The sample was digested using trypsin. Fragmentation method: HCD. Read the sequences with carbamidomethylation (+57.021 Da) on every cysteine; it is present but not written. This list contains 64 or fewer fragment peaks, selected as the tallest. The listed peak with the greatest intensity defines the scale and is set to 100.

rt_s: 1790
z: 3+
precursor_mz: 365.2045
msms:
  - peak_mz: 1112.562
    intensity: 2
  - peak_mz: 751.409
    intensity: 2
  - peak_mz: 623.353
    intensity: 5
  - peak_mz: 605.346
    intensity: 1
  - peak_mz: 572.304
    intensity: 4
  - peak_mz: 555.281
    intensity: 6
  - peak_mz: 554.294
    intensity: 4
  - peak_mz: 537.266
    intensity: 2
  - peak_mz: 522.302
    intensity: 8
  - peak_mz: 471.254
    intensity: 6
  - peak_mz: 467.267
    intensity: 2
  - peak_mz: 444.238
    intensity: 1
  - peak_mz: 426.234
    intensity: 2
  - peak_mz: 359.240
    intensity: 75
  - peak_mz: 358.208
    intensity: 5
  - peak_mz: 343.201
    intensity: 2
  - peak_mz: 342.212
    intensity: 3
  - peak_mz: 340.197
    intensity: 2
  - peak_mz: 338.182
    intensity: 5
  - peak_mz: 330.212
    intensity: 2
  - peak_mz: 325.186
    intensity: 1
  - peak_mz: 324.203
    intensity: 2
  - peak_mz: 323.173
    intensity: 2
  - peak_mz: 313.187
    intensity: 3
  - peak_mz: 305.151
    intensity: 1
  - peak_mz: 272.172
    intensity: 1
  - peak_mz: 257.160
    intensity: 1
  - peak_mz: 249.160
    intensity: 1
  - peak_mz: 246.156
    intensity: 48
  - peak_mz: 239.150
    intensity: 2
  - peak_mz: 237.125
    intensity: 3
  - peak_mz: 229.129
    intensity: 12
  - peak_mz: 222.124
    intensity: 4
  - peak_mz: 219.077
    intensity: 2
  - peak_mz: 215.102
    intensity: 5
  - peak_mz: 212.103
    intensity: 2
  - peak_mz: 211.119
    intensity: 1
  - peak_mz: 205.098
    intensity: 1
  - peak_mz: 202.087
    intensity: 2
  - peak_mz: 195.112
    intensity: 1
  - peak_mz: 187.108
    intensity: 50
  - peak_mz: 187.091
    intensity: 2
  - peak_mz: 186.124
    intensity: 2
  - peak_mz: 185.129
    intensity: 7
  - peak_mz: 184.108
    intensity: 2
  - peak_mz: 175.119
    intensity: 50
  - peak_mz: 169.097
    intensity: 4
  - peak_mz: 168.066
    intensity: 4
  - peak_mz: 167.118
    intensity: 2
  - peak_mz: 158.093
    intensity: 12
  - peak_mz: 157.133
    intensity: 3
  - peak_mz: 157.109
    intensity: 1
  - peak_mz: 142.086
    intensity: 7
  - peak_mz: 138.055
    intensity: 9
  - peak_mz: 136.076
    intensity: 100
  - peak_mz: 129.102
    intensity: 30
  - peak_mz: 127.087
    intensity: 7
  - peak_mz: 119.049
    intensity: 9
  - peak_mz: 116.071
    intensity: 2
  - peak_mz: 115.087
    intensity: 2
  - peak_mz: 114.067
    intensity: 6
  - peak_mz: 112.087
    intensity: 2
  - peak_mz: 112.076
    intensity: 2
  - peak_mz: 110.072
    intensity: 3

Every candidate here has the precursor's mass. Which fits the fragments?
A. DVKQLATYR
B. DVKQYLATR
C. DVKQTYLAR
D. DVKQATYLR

(C)
The counts of b and y ions that match are 7 for A, 6 for B, 10 for C and 6 for D.

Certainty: 99%
Explained peaks:
175.119: y1+ +R
246.156: y2+ +A
359.240: y3+ +L
522.302: y4+ +Y
623.353: y5+ +T
751.409: y6+ +Q
215.102: b2+ +DV
343.201: b3+ +K
471.254: b4+ +Q
572.304: b5+ +T
157.109: y1-H2O+
158.093: y1-NH3+
229.129: y2-NH3+
342.212: y3-NH3+
605.346: y5-H2O+
325.186: b3-H2O+
554.294: b5-H2O+
555.281: b5-NH3+
187.108: a2+
157.133: internal-LA-CO
185.129: internal-LA
257.160: internal-KQ
340.197: internal-KQT-H2O
358.208: internal-KQT
112.087: immonium R-NH3
136.076: immonium Y